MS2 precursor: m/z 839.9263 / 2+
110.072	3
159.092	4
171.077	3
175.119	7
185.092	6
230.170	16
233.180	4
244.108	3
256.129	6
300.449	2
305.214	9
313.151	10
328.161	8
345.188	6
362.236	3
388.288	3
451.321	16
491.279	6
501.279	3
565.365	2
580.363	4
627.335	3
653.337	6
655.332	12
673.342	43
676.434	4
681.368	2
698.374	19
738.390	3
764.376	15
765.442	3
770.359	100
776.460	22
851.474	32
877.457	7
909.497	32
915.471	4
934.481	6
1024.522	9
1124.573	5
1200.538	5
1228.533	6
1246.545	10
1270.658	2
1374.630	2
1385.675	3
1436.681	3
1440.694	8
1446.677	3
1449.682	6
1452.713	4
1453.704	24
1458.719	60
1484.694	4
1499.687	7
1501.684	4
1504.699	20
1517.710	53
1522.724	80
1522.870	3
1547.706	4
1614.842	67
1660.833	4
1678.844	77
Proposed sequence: (+42.01)-AAAGWRDGSGQEK(+304.21)
Probability correct: 99%
Close rivals: -
Formula: C65[13C]7H112N20[15N]2O24; Mass error: -0.9 ppm; Share of listed intensity explained: 33%; Bonds covered: 8 of 12; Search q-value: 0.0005; Protein match: Ras-related protein R-Ras2 (RRAS2, P62070); Location: 2-14; Taxon: Homo sapiens; Neutral mass: 1677.838 Da; Residues whose order the peaks leave open: A1-A2, W5-R6, G8-S9, G10-Q11
Ions assigned: 159.09 = immonium W | 185.09 = b2+ | 256.13 = b3+ | 305.21 = cleaved tag | 313.15 = b4+ | 451.32 = y1+ | 580.36 = y2+ | 627.34 = a6+ | 655.33 = b6+ | 765.44 = y4+ | 770.36 = b7+ | 909.50 = y6+ | 1024.52 = y7+ | 1200.54 = a12+ | 1228.53 = b12+ | 1678.84 = precursor+

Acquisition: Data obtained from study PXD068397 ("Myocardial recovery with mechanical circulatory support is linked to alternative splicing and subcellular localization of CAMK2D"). In terms of species, the sample is from Homo sapiens. The peptides result from digestion with trypsin. The peptides were measured on Q Exactive HF-X. Charge deconvolution was applied to those fragments whose charge was readable.